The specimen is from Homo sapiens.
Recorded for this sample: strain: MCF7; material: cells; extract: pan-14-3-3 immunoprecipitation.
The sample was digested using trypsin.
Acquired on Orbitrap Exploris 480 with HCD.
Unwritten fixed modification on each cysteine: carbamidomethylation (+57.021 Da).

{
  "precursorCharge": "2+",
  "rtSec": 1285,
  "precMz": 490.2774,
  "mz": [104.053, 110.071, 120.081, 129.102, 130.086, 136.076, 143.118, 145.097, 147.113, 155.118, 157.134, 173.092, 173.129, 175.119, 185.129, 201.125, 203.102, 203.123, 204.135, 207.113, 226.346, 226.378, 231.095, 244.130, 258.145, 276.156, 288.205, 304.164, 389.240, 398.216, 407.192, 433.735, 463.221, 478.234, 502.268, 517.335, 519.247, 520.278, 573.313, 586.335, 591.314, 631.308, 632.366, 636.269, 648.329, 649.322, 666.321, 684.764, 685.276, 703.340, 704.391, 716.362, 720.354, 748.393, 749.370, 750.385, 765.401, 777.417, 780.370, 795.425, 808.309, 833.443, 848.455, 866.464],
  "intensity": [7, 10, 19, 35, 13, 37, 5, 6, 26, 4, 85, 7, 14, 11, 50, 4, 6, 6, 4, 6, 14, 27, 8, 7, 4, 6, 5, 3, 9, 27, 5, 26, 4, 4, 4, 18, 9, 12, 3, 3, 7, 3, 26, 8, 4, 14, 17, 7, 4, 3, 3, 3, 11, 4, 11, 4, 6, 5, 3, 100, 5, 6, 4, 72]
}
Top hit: LAYDKLEK, probability 0.99
Molecular formula: C45H74N10O14
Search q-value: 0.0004
From protein: Myosin-10 (MYH10, P35580)
Protein positions: 1413-1420
Protein's organism: Homo sapiens
Measured neutral mass: 978.540 Da
Termini: one end was not made by the enzyme
Stretches of unproven order: none
Peak identities: 147.113: y1 | 276.156: y2 | 389.240: y3 | 517.335: y4 | 632.366: y5 | 795.425: y6 | 398.216: y6^2 | 866.464: y7 | 433.735: y7^2 | 185.129: b2 | 463.221: b4 | 591.314: b5 | 833.443: b7 | 129.102: y1-H2O | 130.086: y1-NH3 | 258.145: y2-H2O | 777.417: y6-H2O | 848.455: y7-H2O | 157.134: a2 | 244.130: internal DK | 407.192: internal YDK | 520.278: internal YDKL | 136.076: Y immonium